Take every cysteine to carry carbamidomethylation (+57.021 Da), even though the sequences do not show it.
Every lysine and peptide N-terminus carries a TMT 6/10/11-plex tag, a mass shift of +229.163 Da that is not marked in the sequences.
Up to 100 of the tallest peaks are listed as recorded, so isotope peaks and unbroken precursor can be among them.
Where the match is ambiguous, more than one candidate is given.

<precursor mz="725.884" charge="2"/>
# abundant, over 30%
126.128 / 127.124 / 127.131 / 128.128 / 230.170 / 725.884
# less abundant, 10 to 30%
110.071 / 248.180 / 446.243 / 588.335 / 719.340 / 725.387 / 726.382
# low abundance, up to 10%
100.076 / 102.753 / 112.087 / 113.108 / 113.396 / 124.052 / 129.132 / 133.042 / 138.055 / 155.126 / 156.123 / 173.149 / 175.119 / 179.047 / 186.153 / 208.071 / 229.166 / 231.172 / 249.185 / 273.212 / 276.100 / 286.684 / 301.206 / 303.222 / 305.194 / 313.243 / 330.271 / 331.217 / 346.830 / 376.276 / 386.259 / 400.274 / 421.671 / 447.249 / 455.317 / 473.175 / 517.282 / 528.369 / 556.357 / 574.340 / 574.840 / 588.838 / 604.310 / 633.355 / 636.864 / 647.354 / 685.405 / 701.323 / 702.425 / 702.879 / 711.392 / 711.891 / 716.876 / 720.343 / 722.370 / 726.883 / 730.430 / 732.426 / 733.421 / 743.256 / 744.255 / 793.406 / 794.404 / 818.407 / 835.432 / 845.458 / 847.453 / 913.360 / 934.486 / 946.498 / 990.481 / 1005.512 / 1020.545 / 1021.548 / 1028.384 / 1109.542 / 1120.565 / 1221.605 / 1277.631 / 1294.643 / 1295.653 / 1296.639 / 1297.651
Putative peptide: TDASDVKPC [very strong, 99%]
Chemical formula: C55[13C]8H105N13[15N]2O21S
Matched intensity: 72%
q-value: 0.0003
Source protein: Beta-2-glycoprotein 1 (APOH, P17690)
Residues: 337-345
Species: Bos taurus
Fragment ions: 126.128 (reporter), 127.124 (reporter), 127.131 (reporter), 128.128 (reporter), 129.132 (reporter), 133.042 (C(cam) immonium), 179.047 (y1), 230.170 (intact tag), 231.172 (intact tag isotope), 276.100 (y2), 303.222 (a1), 331.217 (b1), 446.243 (b2), 447.249 (b2 isotope), 517.282 (b3), 588.335 (b7++), 588.838 (b7++ isotope), 604.310 (b4), 633.355 (y3), 636.864 (b8++), 701.323 (b5-H2O), 716.876 (prec-H2O++), 719.340 (b5), 720.343 (b5 isotope), 725.884 (prec++), 726.382 (prec++ isotope), 726.883 (prec++ 2nd isotope), 732.426 (y4), 818.407 (b6), 847.453 (y5), 934.486 (y6), 1005.512 (y7)

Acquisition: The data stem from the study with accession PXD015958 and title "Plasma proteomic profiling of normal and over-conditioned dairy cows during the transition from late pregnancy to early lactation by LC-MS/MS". Organism(s): Bos taurus. Protease: trypsin. The spectra were recorded on Q Exactive Plus.